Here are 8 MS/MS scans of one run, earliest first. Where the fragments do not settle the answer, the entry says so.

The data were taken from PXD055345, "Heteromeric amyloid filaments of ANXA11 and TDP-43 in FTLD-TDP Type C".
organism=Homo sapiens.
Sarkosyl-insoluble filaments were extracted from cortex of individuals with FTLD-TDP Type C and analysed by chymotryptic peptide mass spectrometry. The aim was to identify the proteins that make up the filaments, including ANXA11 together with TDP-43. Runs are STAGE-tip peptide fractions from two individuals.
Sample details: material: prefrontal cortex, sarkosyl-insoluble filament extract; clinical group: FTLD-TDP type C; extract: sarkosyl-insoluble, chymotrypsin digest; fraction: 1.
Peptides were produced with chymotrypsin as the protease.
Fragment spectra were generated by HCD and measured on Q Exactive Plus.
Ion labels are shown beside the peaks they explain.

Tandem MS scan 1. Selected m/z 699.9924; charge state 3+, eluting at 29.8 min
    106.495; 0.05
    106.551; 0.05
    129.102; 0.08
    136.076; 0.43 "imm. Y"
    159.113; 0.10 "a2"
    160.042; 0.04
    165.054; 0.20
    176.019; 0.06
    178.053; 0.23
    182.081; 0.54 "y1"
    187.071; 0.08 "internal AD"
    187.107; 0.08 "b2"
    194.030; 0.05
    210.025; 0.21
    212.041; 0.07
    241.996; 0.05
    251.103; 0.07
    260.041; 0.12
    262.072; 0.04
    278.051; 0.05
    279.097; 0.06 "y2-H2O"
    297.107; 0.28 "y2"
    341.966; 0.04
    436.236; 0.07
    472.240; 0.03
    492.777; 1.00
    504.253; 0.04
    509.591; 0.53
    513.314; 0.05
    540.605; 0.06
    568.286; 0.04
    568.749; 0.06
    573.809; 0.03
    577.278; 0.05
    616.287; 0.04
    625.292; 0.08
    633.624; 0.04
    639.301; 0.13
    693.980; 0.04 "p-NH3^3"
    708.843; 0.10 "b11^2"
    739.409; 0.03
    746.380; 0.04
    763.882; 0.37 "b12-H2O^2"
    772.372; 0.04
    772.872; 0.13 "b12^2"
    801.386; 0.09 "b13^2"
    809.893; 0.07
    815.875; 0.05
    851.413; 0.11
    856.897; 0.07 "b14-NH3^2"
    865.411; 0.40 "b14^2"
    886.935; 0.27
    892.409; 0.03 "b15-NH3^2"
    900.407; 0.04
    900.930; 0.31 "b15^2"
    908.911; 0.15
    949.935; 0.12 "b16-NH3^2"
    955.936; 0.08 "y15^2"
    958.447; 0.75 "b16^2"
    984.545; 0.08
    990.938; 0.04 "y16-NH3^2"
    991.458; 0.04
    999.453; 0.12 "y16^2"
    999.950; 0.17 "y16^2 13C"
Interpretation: VSSEERKERWEQGQADY as its M+1 isotope
Match probability: 99%
Intensity explained: 49%

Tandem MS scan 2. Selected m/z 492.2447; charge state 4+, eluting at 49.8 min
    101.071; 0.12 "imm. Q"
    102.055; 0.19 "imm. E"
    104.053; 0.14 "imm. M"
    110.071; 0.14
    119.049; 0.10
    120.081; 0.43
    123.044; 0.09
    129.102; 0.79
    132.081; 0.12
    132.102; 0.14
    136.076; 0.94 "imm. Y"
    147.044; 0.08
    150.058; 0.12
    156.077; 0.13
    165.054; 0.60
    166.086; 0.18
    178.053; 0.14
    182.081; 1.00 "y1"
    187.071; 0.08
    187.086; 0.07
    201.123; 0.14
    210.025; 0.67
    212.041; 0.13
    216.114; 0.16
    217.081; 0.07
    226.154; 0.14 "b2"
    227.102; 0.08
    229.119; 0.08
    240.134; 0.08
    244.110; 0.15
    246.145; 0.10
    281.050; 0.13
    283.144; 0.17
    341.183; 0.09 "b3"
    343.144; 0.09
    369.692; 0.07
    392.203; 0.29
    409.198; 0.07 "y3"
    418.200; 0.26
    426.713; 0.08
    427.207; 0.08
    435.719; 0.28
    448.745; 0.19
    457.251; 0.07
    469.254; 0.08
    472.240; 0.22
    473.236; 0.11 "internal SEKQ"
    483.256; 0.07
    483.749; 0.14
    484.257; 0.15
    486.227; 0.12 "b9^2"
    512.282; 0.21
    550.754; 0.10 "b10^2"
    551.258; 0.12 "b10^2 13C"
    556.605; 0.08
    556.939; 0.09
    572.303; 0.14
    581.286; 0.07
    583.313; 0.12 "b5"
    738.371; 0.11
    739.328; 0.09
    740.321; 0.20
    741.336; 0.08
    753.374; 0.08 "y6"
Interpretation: KPN[Deamidated]NKAMADELSEKQVY
Match probability: 65%
Alternatives: KPNN[Deamidated]KAMADELSEKQVY [20%]
These differ only in where the modification sits.

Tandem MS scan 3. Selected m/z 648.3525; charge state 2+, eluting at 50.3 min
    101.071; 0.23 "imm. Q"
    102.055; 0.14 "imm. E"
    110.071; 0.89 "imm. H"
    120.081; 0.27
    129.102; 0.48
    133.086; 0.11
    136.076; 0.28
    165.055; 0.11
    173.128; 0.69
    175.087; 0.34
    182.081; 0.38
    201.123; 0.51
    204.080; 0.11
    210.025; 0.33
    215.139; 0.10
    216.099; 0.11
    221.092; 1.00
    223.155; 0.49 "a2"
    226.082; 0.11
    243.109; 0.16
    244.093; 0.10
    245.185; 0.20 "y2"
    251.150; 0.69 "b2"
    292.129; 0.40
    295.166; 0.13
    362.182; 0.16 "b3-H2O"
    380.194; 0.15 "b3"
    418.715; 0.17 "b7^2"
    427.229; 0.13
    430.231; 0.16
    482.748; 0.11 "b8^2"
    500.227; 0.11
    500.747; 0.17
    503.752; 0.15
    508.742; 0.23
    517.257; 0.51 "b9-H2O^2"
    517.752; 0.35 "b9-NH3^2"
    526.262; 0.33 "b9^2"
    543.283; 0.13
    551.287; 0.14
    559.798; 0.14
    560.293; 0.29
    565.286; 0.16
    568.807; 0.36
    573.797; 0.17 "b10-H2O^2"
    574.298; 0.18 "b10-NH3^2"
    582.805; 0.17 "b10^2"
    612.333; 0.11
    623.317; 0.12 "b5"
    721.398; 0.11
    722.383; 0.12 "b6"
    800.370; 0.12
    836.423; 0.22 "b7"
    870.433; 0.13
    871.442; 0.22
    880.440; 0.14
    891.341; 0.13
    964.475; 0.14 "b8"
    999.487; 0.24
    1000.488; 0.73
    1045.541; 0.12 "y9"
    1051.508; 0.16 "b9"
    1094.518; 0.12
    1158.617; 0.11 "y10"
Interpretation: HLEKN[Deamidated]VNQSLL
Match probability: 90%
Alternatives: HLEKNVN[Deamidated]QSLL [5%]
These differ only in where the modification sits.
Intensity explained: 37%

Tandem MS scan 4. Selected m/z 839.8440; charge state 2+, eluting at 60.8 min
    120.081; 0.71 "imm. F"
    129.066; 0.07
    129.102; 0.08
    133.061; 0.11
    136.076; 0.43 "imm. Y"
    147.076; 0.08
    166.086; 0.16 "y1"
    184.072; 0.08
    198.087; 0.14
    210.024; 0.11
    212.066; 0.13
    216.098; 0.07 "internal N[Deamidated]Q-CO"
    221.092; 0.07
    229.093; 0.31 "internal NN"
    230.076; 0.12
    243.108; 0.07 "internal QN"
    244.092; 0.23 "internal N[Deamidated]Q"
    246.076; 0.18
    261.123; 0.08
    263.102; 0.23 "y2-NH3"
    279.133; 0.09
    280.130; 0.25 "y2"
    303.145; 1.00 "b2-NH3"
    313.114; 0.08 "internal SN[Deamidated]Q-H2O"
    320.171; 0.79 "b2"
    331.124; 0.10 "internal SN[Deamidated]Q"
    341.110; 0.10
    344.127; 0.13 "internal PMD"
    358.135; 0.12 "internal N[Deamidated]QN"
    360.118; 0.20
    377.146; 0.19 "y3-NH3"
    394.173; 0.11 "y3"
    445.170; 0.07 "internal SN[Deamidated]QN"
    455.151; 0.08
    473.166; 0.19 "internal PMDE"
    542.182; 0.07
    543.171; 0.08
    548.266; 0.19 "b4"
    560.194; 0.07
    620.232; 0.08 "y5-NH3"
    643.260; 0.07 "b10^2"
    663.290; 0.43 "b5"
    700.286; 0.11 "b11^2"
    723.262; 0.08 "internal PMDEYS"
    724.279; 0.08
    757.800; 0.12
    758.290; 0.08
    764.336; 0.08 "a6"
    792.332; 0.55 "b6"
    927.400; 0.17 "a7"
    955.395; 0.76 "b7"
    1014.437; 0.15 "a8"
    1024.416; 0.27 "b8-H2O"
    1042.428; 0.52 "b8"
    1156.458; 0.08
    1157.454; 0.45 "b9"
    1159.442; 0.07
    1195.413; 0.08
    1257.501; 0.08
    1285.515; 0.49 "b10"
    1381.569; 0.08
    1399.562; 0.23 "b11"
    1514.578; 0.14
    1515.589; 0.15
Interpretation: YRPMDEYSN[Deamidated]QNNF
Match probability: 90%
Alternatives: YRPMDEYSNQ[Deamidated]NNF [10%]
These differ only in where the modification sits.
Intensity explained: 77%

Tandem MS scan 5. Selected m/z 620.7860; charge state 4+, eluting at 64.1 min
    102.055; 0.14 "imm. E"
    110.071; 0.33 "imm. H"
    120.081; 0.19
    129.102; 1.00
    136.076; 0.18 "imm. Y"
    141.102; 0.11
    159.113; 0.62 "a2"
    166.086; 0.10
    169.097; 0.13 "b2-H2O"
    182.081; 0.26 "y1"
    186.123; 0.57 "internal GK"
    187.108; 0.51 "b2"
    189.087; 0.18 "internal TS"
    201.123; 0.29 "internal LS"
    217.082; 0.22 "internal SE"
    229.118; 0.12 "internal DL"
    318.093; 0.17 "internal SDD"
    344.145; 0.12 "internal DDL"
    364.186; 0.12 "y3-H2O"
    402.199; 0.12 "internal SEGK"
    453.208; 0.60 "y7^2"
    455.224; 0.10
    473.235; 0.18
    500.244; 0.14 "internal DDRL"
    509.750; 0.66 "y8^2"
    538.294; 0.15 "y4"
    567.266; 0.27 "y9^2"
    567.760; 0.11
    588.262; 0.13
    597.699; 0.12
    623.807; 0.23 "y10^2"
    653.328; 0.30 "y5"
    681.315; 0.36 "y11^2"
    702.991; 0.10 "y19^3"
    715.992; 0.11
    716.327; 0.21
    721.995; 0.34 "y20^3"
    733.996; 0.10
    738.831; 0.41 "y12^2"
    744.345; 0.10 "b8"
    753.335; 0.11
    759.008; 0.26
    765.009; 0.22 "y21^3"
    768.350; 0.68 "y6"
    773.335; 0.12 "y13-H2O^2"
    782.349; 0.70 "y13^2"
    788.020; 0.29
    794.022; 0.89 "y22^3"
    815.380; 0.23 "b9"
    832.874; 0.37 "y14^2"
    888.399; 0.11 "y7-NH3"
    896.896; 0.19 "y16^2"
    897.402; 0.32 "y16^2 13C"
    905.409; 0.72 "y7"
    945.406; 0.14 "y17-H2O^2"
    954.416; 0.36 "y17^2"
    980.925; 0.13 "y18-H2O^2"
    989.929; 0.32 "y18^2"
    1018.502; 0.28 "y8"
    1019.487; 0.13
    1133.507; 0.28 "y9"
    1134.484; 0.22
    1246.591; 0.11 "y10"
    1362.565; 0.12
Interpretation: VSEGKADGATSDDLDLHDDRLSY as its M+1 isotope
Match probability: 99%
Intensity explained: 80%

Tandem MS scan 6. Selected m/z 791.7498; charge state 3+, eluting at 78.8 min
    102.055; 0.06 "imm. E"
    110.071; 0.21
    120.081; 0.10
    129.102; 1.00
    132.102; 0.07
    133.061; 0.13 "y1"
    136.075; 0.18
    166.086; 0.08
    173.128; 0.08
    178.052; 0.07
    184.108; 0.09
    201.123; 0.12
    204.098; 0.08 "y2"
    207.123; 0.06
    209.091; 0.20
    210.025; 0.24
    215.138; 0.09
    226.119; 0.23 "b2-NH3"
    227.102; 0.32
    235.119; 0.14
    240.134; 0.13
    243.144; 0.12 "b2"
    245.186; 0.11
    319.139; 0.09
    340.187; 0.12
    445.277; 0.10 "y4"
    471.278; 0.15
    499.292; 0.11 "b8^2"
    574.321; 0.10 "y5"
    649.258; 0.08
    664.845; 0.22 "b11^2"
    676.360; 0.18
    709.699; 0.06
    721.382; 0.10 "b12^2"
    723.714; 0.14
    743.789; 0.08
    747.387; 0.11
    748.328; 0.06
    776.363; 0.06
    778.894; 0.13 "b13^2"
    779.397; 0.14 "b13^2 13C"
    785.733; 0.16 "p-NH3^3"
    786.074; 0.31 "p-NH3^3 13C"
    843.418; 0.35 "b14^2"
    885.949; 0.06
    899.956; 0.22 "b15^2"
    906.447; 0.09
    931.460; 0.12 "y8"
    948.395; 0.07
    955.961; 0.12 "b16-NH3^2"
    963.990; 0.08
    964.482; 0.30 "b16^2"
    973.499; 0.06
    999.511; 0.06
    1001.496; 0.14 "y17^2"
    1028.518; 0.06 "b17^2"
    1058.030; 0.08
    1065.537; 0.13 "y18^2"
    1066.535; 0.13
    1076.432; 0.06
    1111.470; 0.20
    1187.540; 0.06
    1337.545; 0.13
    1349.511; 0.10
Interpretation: NKKIERLDTDDLDEIEKIAN as its M+1 isotope
Match probability: 99%
Intensity explained: 38%

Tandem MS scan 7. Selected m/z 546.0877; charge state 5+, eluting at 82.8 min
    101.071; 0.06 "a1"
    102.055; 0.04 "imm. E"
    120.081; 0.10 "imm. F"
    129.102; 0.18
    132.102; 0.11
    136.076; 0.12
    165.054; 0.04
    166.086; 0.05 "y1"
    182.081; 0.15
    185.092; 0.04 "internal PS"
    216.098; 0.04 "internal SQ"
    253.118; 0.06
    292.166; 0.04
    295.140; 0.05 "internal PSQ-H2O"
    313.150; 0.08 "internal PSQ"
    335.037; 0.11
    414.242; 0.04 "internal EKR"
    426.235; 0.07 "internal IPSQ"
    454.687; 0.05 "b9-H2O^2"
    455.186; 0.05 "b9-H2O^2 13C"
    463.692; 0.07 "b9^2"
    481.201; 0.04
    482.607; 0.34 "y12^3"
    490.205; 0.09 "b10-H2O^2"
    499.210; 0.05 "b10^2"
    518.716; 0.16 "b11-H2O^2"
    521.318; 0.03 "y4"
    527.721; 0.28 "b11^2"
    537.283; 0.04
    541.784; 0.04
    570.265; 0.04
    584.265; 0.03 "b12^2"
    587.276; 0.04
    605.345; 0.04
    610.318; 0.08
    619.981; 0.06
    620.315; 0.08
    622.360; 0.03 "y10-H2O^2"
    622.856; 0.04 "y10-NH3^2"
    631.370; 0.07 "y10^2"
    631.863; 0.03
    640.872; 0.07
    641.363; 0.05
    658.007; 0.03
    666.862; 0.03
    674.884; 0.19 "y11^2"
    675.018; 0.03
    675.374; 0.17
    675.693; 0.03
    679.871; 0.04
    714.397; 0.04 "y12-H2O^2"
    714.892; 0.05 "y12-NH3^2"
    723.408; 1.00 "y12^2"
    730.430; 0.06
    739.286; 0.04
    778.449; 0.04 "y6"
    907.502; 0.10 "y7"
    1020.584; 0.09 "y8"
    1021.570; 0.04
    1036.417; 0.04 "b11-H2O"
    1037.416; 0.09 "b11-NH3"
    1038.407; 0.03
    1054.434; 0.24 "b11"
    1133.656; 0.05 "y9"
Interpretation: QAC[Carbamidomethyl]HVEGGSAGLIPSQLLEEKRKAF as its M+1 isotope
Match probability: 99%
Intensity explained: 67%

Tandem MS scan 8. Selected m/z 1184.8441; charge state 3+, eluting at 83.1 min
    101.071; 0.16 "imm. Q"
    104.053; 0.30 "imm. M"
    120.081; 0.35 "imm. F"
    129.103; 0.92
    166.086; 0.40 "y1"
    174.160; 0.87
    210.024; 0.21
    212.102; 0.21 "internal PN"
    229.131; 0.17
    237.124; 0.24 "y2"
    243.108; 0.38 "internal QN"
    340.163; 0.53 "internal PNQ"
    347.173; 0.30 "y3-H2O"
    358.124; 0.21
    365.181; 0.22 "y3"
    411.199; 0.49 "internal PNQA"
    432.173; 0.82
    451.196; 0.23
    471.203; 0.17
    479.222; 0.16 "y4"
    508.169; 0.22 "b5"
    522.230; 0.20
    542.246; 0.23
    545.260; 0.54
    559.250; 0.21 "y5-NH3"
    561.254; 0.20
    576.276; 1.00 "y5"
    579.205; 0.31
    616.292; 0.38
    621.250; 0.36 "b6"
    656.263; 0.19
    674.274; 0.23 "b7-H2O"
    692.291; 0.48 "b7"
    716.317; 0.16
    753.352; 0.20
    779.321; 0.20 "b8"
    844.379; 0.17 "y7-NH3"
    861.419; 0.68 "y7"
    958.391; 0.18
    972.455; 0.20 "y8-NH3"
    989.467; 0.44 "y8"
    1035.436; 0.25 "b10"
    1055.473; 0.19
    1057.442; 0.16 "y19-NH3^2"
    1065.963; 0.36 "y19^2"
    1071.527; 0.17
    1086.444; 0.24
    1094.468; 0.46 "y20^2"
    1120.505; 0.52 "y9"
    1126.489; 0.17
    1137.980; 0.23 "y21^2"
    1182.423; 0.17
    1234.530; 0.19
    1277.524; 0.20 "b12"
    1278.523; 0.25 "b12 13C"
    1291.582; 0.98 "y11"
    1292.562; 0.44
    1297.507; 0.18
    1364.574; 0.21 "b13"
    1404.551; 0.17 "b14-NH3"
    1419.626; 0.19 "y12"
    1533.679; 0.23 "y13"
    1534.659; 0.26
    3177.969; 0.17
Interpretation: GMMGMLASQQNQSGPSGNNQNQGNMQREPNQAF as its M+1 isotope
Match probability: 65%
Alternatives: GMMGMLASQQN[Deamidated]QSGPSGNNQNQGNMQREPNQAF [20%]; GMMGMLASQQNQ[Deamidated]SGPSGNNQNQGNMQREPNQAF [10%]
A deamidated peptide is hard to tell from a heavier isotope of the unmodified one.